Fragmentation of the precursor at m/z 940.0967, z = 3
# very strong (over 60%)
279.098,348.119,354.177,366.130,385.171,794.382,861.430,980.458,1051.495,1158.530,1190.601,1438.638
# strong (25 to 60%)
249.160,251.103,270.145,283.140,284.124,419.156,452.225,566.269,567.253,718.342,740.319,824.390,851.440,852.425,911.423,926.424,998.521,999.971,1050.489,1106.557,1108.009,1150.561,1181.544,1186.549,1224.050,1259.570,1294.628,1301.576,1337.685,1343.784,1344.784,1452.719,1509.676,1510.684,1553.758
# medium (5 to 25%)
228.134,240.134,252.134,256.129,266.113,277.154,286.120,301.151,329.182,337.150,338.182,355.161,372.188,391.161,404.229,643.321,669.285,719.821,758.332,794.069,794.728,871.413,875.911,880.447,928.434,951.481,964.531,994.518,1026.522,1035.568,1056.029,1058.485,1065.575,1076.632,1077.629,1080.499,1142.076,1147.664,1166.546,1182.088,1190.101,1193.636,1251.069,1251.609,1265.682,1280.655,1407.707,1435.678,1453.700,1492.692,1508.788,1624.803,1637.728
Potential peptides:
  EK(carb)AMTDTFTLQAHDQFSPFSSSSGR - 90%
Molecular formula: C120H180N34O43S
Mass error: +0.7 ppm
Matched intensity: 31%
Source protein: Methylcrotonoyl-CoA carboxylase subunit alpha, mitochondrial (MCCC1, Q96RQ3)
Residues the ladder does not order: E1-K2, F8-T9, P18-R25
Labelled peaks:
ion	m/z
b2-H2O+	283.140
b2-NH3+	284.124
b2+	301.151
b3-H2O+	354.177
b3-NH3+	355.161
b3+	372.188
int. DQF	391.161
int. AMTD	419.156
y13++	719.821
y8+	824.390
y16++	875.911
y9+	911.423
y18++	999.971
y19++	1050.489
y10+	1058.485
y20++	1108.009
y21++	1158.530
b10+	1181.544
y11+	1186.549
y22++	1224.050
y23++	1259.570
y12+	1301.576
y13+	1438.638
y14+	1509.676
y14+ iso1	1510.684
y15+	1637.728

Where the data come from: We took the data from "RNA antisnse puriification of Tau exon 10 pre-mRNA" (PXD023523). This sample is of Homo sapiens origin. Recorded for this sample: strain: SH-SY5Y; material: cells; genotype: stably expressing Tau minigene; treatment: GAPDH mRNA probe pull-down (control); extract: RNA antisense purification after UV crosslinking. Digestion protease: trypsin. The fragmentation method was HCD, and the measurements were made on Q Exactive HF.